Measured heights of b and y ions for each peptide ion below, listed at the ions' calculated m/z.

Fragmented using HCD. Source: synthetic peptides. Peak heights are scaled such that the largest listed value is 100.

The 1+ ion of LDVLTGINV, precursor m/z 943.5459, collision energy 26
229.118 2 b2
232.129 24 y2
328.187 38 b3
345.213 5 y3
402.235 4 y4
441.271 14 b4
503.282 46 y5
542.318 33 b5
599.340 100 b6
616.366 16 y6
712.424 73 b7
715.435 5 y7
826.467 21 b8

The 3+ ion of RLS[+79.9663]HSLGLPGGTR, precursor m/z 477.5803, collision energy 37
175.119 12 y1
244.135 29 y5^2+
270.192 10 b2
276.167 2 y2
287.629 9 b4^2+
331.145 8 b5^2+
333.188 6 y3
390.210 45 y4
416.197 6 b7^2+
487.262 100 y5
574.250 2 b4
600.346 4 y6
657.368 29 y7
661.282 3 b5
770.452 6 y8
831.387 5 b7
857.484 3 y9

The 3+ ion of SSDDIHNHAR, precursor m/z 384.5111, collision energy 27
175.071 29 b2
175.119 34 y1
192.111 2 y3^2+
246.156 14 y2
249.133 3 y4^2+
317.662 66 y5^2+
374.204 56 y6^2+
383.215 20 y3
431.718 42 y7^2+
489.231 100 y8^2+
497.258 59 y4
532.747 80 y9^2+
634.317 49 y5

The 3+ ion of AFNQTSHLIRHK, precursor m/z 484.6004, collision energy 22
219.113 15 b2
333.156 2 b3
445.770 2 y7^2+
496.293 9 y8^2+
560.323 10 y9^2+
617.344 100 y10^2+
653.344 2 b11^2+
690.878 9 y11^2+

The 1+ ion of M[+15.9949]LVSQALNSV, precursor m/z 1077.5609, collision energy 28
261.127 52 b2
319.161 7 y3
360.195 92 b3
432.245 6 y4
447.227 17 b4
503.282 7 y5
575.286 26 b5
631.341 13 y6
646.323 100 b6
718.373 19 y7
759.407 43 b7
817.441 7 y8
873.450 20 b8
960.482 25 b9

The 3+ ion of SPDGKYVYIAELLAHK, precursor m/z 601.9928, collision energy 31
147.113 21 y1
185.092 11 b2
284.172 28 y2
291.192 3 y5^2+
300.119 7 b3
355.209 21 y3
355.713 3 y6^2+
374.187 3 b7^2+
391.232 23 y7^2+
447.774 11 y8^2+
455.719 23 b8^2+
468.293 26 y4
485.235 8 b5
512.261 7 b9^2+
529.306 8 y9^2+
547.779 8 b10^2+
581.377 36 y5
612.301 8 b11^2+
648.299 8 b6
668.843 3 b12^2+
710.420 49 y6
747.367 31 b7
752.930 8 y13^2+
781.457 100 y7
810.443 18 y14^2+
858.970 3 y15^2+
894.541 20 y8
910.430 62 b8
1023.515 11 b9
1057.604 10 y9
1094.552 7 b10
1223.594 5 b11